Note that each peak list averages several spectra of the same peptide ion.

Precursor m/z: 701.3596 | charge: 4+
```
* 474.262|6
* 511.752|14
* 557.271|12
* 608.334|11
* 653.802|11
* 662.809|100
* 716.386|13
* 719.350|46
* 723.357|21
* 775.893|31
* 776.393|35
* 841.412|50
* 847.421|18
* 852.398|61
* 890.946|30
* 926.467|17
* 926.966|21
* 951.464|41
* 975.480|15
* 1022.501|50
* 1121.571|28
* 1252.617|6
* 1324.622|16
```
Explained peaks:
  474.262 y4
  716.386 y6
  847.421 y7
  975.480 y8
  1324.622 y11
  662.809 y11++
  719.350 y12++
  775.893 y13++
  841.412 y14++
  890.946 y15++
  926.467 y16++
  608.334 b6
  723.357 b7
  852.398 b8
  951.464 b9
  1022.501 b10
  511.752 b10++
  1121.571 b11
  1252.617 b12
  653.802 y11-H2O++
  776.393 y13++ iso1
  926.966 y16++ iso1
Likeliest peptide: KPVGPEDEVAVMIIPDHQMLEAVER (confidence 0.99)
PTMs: none
Calculated mass: 2801.4092 Da
Bonds covered: 13 of 24

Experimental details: Sample organism: Zea mays. Fragmentation type: CID.